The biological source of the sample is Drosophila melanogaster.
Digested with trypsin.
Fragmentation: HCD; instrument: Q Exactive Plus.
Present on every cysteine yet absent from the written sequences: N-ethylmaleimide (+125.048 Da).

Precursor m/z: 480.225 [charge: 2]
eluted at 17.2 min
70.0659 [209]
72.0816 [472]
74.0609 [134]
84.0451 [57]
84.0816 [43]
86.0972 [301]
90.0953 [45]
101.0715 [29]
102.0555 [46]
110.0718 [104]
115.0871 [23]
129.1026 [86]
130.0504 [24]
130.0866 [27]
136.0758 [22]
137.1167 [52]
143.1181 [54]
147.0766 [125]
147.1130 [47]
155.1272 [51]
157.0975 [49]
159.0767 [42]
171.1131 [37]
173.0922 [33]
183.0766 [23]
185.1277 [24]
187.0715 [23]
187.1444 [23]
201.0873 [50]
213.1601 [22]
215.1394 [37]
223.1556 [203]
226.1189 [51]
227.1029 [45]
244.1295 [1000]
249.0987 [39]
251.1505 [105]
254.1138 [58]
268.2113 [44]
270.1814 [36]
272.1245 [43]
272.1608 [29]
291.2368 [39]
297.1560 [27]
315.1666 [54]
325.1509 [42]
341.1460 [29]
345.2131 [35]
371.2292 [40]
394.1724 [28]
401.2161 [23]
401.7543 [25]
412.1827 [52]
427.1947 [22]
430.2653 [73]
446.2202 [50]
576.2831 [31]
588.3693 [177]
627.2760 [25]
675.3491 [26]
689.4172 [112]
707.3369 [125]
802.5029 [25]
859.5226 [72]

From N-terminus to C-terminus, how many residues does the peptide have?
A total of 11 residues.

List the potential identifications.
1) EAAASAGSAPQ | 99%

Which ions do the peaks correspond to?
70.07 (Imm-P); 84.05 (Imm-E-H2O); 101.07 (Imm-Q); 102.06 (a1); 130.05 (y1-NH3); 147.08 (y1); 173.09 (a2); 183.08 (b2-H2O); 201.09 (b2); 226.12 (y2-H2O); 227.10 (y2-NH3); 244.13 (y2); 254.11 (b3-H2O); 272.12 (b3); 297.16 (y3-H2O); 315.17 (y3); 325.15 (b4-H2O); 412.18 (b5-H2O); 627.28 (b8-H2O)

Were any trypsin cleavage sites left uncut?
Zero missed sites.

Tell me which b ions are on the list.
b2 and b3.